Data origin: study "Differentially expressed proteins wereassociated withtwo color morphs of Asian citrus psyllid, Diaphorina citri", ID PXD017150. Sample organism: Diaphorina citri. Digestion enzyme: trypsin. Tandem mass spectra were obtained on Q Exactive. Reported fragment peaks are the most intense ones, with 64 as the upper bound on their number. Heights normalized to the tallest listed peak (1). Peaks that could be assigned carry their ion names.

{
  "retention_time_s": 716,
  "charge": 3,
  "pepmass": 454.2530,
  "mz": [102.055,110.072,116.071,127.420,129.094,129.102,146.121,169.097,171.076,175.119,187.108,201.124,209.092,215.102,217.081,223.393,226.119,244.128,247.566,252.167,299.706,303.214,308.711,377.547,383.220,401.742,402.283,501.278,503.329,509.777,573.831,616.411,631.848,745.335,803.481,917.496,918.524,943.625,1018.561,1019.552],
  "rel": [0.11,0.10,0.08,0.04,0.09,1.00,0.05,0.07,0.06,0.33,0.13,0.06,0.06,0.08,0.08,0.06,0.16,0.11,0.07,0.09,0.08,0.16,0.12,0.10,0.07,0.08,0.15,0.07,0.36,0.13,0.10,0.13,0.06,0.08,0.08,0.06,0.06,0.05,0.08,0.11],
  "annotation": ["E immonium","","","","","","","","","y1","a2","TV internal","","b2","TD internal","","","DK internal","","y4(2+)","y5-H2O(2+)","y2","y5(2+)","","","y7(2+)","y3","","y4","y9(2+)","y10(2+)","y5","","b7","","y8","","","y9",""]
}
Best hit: VDKTDGELTVKR (confidence 0.99)
Molecular formula: C57H101N17O21; Mass error: +1.0 ppm; Share of listed intensity explained: 51%; Stretches of unproven order: V1-D2, G6-E7